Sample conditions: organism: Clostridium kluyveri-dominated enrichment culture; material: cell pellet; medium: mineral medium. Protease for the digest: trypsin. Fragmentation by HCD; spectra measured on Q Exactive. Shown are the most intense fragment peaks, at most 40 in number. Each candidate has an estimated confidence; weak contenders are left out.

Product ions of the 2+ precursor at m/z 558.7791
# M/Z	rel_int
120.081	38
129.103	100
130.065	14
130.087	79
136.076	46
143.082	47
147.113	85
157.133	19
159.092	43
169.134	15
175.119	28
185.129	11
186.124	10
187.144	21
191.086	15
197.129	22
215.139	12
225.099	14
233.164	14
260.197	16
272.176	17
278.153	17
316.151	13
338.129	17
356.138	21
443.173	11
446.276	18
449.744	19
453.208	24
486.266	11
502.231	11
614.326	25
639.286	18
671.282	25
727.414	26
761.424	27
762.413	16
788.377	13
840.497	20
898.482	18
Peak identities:
129.103: y1-H2O
130.087: y1-NH3
147.113: y1
159.092: immonium W
191.086: a2
260.197: y2
316.151: int. SLD
338.129: b3-H2O
356.138: b3
443.173: b4
446.276: y3
449.744: y7^2
453.208: int. HSLD
502.231: int. SLDW
671.282: b6
761.424: y6
898.482: y7
Best hit: SMHSLDWLK - 0.50 or SMHSLDWIK - 0.50
The I/L forms fit the peaks equally well.
Precursor neutral mass: 1115.544 Da